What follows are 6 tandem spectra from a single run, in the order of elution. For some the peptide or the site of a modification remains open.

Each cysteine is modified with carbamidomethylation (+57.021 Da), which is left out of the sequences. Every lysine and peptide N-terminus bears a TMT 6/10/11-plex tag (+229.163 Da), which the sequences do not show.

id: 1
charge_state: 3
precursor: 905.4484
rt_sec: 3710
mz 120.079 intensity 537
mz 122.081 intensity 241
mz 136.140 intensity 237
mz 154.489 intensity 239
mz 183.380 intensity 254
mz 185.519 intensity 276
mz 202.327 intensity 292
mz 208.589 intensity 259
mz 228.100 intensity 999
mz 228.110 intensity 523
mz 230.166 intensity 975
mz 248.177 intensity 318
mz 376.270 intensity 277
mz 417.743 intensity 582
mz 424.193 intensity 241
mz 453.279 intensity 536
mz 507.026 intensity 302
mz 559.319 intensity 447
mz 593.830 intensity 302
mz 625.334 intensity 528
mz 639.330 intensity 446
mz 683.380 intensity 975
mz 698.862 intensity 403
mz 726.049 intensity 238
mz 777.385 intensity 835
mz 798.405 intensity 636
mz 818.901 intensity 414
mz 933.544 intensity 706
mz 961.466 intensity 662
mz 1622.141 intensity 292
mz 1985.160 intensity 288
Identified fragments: 376.27 y_1+, 683.38 y_4+, 798.41 y_5+, 961.47 y_6+, 417.74 b_3++, 933.54 b_4+, 559.32 b_6++, 639.33 b_7++, 777.39 b_9++, 818.90 b_10-H2O++, 120.08 immonium F, 230.17 whole tag
Proposed sequence: KSCVPSCFETVYDGYSK (confident)

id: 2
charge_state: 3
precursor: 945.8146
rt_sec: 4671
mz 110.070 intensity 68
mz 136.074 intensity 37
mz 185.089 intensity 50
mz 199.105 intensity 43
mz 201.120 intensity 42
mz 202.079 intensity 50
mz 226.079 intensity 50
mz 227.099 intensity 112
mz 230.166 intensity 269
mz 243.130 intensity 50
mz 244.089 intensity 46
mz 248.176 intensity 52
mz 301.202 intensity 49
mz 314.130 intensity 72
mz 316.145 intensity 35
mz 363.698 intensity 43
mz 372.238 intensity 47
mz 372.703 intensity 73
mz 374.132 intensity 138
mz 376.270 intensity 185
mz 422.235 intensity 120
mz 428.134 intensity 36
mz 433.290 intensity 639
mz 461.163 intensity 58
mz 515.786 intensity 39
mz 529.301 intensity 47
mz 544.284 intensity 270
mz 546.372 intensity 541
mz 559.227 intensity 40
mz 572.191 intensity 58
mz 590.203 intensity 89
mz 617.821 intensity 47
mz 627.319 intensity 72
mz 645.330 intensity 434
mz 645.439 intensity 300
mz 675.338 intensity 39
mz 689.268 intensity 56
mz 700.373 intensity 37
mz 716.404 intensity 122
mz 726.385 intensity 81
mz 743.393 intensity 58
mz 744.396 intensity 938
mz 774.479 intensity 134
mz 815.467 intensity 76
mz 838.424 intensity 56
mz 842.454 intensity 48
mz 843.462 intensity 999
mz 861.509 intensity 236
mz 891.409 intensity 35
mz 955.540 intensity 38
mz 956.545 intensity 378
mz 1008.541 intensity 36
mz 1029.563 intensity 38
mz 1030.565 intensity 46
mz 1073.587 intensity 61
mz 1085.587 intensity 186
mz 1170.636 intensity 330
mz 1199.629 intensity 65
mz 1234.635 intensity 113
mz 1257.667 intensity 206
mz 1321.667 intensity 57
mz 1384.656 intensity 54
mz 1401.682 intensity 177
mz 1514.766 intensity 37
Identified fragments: 376.27 y_1+, 433.29 y_2+, 546.37 y_3+, 645.44 y_4+, 774.48 y_5+, 861.51 y_6+, 1008.54 y_7+, 1234.64 y_9+, 617.82 y_9++, 1321.67 y_10+, 301.20 b_1+, 372.24 b_2+, 544.28 b_4+, 645.33 b_5+, 744.40 b_6+, 843.46 b_7+, 956.55 b_8+, 1085.59 b_9+, 1199.63 b_10+, 1401.68 b_12+, 1514.77 b_13+, 1073.59 y_8-CH4SO+, 1170.64 y_9-CH4SO+, 1257.67 y_10-CH4SO+, 627.32 b_5-H2O+, 726.39 b_6-H2O+, 1384.66 b_12-NH3+, 716.40 a_6+, 815.47 a_7+, 185.09 int SP, 199.11 int PE-CO, 201.12 int TV, 202.08 int NS, 226.08 int EN-H2O, 227.10 int PE, 243.13 int IE, 244.09 int EN, 314.13 int SPE, 316.15 int DTV, 374.13 int PEM[Oxidation], 461.16 int SPEM[Oxidation], 590.20 int PEM[Oxidation]SE, 689.27 int PEM[Oxidation]SEV, 230.17 whole tag
Proposed sequence: AAGDTVVIENSDISPEM[Oxidation]SEVIGK (confident)

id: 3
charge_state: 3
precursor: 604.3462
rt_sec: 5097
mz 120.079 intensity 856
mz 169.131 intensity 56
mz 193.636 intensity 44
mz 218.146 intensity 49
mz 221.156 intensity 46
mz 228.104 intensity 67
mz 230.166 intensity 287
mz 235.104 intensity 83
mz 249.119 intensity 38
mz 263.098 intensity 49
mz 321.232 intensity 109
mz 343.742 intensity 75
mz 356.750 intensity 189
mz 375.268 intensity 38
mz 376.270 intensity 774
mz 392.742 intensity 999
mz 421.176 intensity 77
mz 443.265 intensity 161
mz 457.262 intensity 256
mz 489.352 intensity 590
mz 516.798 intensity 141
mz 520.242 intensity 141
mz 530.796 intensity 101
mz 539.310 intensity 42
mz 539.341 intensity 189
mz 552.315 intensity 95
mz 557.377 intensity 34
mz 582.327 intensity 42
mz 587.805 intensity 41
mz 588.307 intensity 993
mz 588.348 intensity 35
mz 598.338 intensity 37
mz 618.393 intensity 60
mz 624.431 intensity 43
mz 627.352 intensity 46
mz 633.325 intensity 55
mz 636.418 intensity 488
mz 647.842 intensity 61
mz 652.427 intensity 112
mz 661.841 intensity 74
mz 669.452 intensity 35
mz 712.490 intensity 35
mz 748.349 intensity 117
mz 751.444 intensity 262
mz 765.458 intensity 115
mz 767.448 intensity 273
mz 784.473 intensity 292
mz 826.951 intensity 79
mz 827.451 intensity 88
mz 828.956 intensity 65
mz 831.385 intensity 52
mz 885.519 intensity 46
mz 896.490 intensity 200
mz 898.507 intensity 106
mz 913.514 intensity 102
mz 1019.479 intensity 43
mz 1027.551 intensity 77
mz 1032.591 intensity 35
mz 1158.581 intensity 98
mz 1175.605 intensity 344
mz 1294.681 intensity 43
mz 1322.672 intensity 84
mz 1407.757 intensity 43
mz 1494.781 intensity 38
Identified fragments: 376.27 y_1+, 1027.55 y_7+, 193.64 b_1++, 784.47 b_5+, 392.74 b_5++, 885.52 b_6+, 443.27 b_6++, 1407.76 y_11-H2O+, 767.45 b_5-NH3+, 598.34 precursor-H2O+++, 230.17 whole tag
Proposed sequence: RGEVLTTTQYGK (leaning)

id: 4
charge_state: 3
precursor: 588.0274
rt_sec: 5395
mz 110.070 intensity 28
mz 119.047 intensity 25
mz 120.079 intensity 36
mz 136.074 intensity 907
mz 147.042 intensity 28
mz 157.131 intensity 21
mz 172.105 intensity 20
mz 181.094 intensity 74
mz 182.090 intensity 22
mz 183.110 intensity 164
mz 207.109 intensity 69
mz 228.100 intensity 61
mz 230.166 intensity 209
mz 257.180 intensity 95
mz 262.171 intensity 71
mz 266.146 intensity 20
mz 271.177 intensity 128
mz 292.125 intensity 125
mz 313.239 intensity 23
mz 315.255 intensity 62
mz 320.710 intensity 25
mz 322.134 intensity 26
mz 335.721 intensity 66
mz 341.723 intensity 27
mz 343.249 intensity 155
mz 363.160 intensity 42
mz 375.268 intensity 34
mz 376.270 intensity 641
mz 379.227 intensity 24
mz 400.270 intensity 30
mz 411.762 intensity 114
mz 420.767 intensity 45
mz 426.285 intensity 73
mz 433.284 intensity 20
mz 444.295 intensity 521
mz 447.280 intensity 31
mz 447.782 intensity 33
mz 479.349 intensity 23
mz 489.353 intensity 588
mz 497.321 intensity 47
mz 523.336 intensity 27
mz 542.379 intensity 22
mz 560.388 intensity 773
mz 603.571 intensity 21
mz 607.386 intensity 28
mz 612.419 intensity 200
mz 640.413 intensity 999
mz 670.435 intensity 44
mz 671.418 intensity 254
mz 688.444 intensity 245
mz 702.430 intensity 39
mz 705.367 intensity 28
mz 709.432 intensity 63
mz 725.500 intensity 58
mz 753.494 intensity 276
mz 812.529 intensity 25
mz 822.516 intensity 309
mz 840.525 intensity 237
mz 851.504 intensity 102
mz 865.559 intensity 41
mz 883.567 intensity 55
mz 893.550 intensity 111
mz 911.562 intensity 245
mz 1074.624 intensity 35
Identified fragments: 376.27 y_1+, 489.35 y_2+, 560.39 y_3+, 688.44 y_4+, 851.50 y_5+, 343.25 b_1+, 444.30 b_2+, 640.41 b_4+, 753.49 b_5+, 840.53 b_6+, 911.56 b_7+, 1074.62 b_8+, 542.38 y_3-H2O+, 670.44 y_4-H2O+, 671.42 y_4-NH3+, 426.29 b_2-H2O+, 523.34 b_3-H2O+, 822.52 b_6-H2O+, 893.55 b_7-H2O+, 315.26 a_1+, 612.42 a_4+, 725.50 a_5+, 812.53 a_6+, 883.57 a_7+, 292.13 int YQ, 322.13 int SAY, 363.16 int AYQ, 136.07 immonium Y, 230.17 whole tag
Proposed sequence: ITPVLSAYQALK (confident)

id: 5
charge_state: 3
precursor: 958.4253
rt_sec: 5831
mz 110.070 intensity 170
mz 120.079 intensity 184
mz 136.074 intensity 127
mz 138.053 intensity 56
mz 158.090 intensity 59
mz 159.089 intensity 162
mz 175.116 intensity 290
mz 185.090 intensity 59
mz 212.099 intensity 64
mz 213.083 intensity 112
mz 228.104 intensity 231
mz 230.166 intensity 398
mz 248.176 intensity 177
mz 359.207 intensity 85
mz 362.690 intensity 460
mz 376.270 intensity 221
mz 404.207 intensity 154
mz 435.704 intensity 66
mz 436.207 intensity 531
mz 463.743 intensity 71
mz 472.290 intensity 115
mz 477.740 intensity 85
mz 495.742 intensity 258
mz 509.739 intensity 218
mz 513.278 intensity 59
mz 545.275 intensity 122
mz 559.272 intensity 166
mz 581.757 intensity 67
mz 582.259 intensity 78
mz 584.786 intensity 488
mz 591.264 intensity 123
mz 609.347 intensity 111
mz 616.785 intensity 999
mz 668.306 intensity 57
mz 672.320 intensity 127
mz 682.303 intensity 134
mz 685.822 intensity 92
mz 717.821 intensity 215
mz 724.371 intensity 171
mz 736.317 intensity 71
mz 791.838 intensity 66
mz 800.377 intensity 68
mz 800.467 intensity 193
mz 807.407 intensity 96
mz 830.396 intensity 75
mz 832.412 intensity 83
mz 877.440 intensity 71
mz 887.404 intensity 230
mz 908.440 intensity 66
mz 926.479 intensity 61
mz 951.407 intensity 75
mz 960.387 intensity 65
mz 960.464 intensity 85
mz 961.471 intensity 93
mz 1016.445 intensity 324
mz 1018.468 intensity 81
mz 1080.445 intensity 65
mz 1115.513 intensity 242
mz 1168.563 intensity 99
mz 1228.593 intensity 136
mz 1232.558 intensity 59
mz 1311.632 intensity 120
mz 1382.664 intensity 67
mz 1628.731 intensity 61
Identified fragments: 175.12 y_1+, 736.32 y_6+, 951.41 y_8+, 1080.45 y_9+, 359.21 b_1+, 472.29 b_2+, 609.35 b_3+, 724.37 b_4+, 362.69 b_4++, 158.09 y_1-NH3+, 672.32 y_6-CH4SO+, 800.38 y_7-CH4SO+, 887.40 y_8-CH4SO+, 1016.45 y_9-CH4SO+, 1228.59 y_11-CH4SO+, 1115.51 b_7-H2O+, 110.07 immonium H, 120.08 immonium F, 230.17 whole tag
Proposed sequence: ELHDMFMDMAMLVESQGEM[Oxidation]IDR (fairly confident)

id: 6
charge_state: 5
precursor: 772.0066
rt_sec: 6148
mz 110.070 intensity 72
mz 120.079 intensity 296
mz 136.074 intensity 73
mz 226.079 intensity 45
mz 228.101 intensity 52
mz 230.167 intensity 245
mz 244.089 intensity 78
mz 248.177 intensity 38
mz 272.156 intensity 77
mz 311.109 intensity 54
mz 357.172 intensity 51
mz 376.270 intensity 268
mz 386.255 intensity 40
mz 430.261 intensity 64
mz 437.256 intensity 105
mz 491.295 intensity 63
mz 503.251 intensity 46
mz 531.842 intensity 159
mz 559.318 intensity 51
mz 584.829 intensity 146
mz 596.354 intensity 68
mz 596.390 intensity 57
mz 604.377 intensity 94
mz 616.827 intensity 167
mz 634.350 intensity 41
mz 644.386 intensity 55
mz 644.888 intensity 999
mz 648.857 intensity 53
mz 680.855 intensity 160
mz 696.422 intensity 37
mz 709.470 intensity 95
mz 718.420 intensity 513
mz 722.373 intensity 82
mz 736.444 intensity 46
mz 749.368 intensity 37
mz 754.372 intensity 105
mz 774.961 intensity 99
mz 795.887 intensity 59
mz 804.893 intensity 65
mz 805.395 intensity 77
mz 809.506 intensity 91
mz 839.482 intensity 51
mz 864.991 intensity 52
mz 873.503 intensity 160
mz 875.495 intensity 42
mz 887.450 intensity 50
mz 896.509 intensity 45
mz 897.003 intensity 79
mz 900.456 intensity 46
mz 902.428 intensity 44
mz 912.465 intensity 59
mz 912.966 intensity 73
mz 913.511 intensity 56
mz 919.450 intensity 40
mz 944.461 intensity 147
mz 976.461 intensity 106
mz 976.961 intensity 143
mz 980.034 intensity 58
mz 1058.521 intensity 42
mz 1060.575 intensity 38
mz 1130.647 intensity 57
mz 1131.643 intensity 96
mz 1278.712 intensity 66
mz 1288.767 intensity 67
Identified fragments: 376.27 y_1+, 491.30 y_2+, 604.38 y_3+, 531.84 y_5++, 1288.77 y_7+, 644.89 y_7++, 430.26 y_7+++, 718.42 y_8++, 774.96 y_9++, 839.48 y_10++, 896.51 y_11++, 873.50 b_5+, 437.26 b_5++, 559.32 b_7++, 616.83 b_8++, 680.86 b_9++, 754.37 b_10++, 804.89 b_11++, 976.46 b_14++, 696.42 b_4-CH4SO+, 809.51 b_5-CH4SO+, 795.89 b_11-H2O++, 244.09 int DQ, 357.17 int LNE, 913.51 int PETKLD, 120.08 immonium F, 230.17 whole tag, 805.40 b_11++ iso1, 897.00 y_11++ iso1, 976.96 b_14++ iso1
Proposed sequence: M[Oxidation]RNIIPFDQM[Oxidation]TIDDLNEIFPETKLDK (confident)

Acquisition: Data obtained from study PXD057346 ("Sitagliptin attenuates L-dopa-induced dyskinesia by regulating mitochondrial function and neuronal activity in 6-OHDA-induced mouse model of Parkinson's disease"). This one is from Mus musculus. Striatal proteins digested on S-Trap with trypsin/LysC, TMT 11-plex labelled, pooled, high-pH reversed-phase fractionated into 24 fractions; nanoLC on C18 with Orbitrap Exploris 240 plus FAIMS Pro (CV -45/-60), HCD MS/MS. Conditions of this sample: run type: fraction series; material: striatum; mixed conditions: vehicle + L-dopa and sitagliptin + L-dopa; fraction: fraction 09. The protease used was trypsin. Run on Orbitrap Exploris 240, fragmented with HCD.